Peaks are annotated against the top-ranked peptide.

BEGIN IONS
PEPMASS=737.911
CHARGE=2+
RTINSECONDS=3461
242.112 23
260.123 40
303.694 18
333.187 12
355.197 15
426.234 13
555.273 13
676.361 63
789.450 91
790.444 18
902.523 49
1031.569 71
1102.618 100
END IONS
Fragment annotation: y3 +ASR 333.187, y6 +TEL 676.361, y7 +L 789.450, y8 +L 902.523, y9 +E 1031.569, y10 +A 1102.618, b3 +TGT 260.123, b3-H2O 242.112, b4-H2O 355.197, b5-H2O 426.234, b6-H2O 555.273
Best candidate: TGTLAELLTELASR
Est. probability: 99%
Mods: none
Molecular formula: C63H111N17O23
Calculated mass: 1473.8039 Da
Share of listed intensity explained: 93%
Bonds covered: 7 of 13
Neutral mass: 1473.807 Da

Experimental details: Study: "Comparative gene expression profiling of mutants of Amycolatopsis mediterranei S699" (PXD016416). Sample species: Amycolatopsis mediterranei S699. The sample: material: cells. Digestion protease: trypsin. The mass spectrometer used for acquisition was Q Exactive.